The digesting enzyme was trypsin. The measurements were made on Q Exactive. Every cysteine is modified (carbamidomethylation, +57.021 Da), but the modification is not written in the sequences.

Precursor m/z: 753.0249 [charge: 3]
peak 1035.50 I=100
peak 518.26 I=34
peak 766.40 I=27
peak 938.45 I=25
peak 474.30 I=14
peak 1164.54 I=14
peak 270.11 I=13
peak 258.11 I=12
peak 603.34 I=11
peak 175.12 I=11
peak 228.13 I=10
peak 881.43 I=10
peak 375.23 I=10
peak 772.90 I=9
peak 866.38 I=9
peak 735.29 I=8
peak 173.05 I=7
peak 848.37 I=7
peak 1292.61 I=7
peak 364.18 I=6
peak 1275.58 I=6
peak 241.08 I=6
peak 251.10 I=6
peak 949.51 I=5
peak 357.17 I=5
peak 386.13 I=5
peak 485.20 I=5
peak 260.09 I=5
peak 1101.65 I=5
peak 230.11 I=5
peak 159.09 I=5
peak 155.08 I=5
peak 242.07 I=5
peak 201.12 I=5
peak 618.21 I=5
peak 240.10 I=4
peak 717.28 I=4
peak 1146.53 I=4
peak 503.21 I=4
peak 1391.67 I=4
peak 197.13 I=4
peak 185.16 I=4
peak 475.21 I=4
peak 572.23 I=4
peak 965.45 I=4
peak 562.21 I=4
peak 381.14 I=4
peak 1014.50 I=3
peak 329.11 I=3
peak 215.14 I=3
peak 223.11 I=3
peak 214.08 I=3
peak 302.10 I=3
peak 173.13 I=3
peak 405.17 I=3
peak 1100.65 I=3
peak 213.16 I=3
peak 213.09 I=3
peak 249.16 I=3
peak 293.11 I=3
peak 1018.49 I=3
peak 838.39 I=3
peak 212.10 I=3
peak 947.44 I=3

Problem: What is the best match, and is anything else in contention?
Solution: DGSSGVSYIVQEPGDYEVSIR
Assignment confidence: 0.99
Also possible: none found

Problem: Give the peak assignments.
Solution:
m/z 175.12: y1
m/z 375.23: y3
m/z 474.30: y4
m/z 603.34: y5
m/z 766.40: y6
m/z 881.43: y7
m/z 938.45: y8
m/z 1035.50: y9
m/z 518.26: y9²⁺
m/z 1164.54: y10
m/z 1292.61: y11
m/z 1391.67: y12
m/z 173.05: b2
m/z 260.09: b3
m/z 503.21: b6
m/z 866.38: b9
m/z 965.45: b10
m/z 1146.53: y10-H2O
m/z 1275.58: y11-NH3
m/z 242.07: b3-H2O
m/z 329.11: b4-H2O
m/z 386.13: b5-H2O
m/z 485.20: b6-H2O
m/z 572.23: b7-H2O
m/z 735.29: b8-H2O
m/z 848.37: b9-H2O
m/z 947.44: b10-H2O
m/z 475.21: a6
m/z 838.39: a9
m/z 155.08: internal PG
m/z 173.13: internal SI-CO
m/z 185.16: internal IV-CO
m/z 201.12: internal SI
m/z 213.16: internal IV
m/z 223.11: internal SY-CO
m/z 228.13: internal VQ
m/z 230.11: internal QE-CO
m/z 240.10: internal QE-H2O
m/z 251.10: internal SY
m/z 258.11: internal QE
m/z 270.11: internal PGD
m/z 293.11: internal YE
m/z 357.17: internal VQE
m/z 364.18: internal SYI
m/z 562.21: internal PGDYE

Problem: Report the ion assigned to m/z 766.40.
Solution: The ion observed at m/z 766.40 is y6. It represents the last 6 residues (YEVSIR), charge 1+.

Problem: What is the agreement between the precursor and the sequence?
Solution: m/z calculated: 753.0255. Resulting error: -0.8 ppm.

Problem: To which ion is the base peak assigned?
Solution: m/z 1035.50 is labelled y9, which refers to the last 9 residues (PGDYEVSIR), charge 1+.

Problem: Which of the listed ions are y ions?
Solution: y1, y3, y4, y5, y6, y7, y8, y9, y10, y11 and y12.